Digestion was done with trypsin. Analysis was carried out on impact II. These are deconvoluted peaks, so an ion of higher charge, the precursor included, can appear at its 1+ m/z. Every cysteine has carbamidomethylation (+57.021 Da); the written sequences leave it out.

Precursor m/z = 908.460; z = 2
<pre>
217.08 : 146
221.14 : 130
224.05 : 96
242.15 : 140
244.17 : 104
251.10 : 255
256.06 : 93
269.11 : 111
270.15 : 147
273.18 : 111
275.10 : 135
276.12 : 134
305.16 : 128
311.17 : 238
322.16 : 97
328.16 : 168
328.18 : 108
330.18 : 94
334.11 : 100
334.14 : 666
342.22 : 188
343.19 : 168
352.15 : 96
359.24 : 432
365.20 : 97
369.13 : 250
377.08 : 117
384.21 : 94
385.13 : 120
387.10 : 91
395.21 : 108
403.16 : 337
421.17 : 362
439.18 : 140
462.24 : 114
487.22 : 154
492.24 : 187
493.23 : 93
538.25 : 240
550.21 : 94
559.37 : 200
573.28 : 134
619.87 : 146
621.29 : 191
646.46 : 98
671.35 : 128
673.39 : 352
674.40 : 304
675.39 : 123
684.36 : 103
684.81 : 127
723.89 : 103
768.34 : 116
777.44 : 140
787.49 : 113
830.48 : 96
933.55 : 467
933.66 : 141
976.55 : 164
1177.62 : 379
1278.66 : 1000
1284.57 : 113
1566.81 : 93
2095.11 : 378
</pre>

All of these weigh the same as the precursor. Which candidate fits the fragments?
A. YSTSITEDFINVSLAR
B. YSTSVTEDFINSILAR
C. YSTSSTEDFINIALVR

Choose B, YSTSVTEDFINSILAR. Matched b and y ions: 4 for A, 10 for B and 3 for C.

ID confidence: very strong, 99%
Peak annotations:
mz,ion
251.10,b2
334.14,b3-18
342.22,y3-17
352.15,b3
359.24,y3
421.17,b4-18
439.18,b4
538.25,b5
621.29,b6-18
673.39,y6
723.89,y13-18(2+)
768.34,b7
933.55,y8
1177.62,y10
1278.66,y11